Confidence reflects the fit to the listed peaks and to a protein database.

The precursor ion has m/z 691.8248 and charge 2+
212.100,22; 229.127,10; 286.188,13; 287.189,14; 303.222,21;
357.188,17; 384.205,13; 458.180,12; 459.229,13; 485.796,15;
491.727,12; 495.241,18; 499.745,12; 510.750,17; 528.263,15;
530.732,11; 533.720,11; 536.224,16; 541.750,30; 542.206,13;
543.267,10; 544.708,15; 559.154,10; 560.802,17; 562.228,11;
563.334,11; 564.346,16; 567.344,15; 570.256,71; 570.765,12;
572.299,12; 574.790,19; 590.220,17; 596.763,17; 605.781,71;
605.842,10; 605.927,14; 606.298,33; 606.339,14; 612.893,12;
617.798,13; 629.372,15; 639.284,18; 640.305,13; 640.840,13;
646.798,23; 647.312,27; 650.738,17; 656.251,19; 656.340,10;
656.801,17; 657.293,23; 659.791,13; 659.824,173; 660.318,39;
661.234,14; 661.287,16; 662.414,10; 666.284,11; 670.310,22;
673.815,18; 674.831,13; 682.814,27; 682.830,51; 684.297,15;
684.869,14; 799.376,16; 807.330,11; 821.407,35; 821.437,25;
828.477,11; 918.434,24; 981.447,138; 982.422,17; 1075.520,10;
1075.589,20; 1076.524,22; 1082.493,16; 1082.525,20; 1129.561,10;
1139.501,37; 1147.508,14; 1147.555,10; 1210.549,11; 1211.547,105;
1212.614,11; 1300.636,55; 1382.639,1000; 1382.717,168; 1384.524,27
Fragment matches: 563.33 (y4) | 821.41 (y6) | 981.45 (y7) | 1082.49 (y8) | 541.75 (y8²⁺) | 1139.50 (y9) | 570.26 (y9²⁺) | 1210.55 (y10) | 605.78 (y10²⁺) | 562.23 (b6) | 286.19 (y2-NH3) | 1075.52 (y9-CH4SO) | 659.82 (p-CH4SO²⁺) | 682.81 (p-H2O²⁺) | 1382.64 (p)
Interpretation: ATAGTC[+57.0215]EEM[+15.9949]IKR (near certain, 99%)
PTMs: carbamidomethylation on C6 and oxidation on M9
Elemental formula: C54H95N17O21S2
Error: +1.5 ppm
Backbone bonds with an ion: 6 of 11
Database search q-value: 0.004
Precursor neutral mass: 1381.635 Da
Cleavage: one end was not made by the enzyme
Order not shown by the fragments: A1-T2, M9-R12

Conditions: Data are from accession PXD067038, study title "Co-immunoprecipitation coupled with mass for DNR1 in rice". The analysed material came from Oryza sativa. The sample: strain: Zhonghua 11; genotype: pAct::DNR1-Flag transgenic; treatment: anti-Flag co-immunoprecipitation of DNR1-Flag; extract: anti-Flag immunoprecipitate, gel band. The sample was digested using trypsin. Measured on autoflex (CID).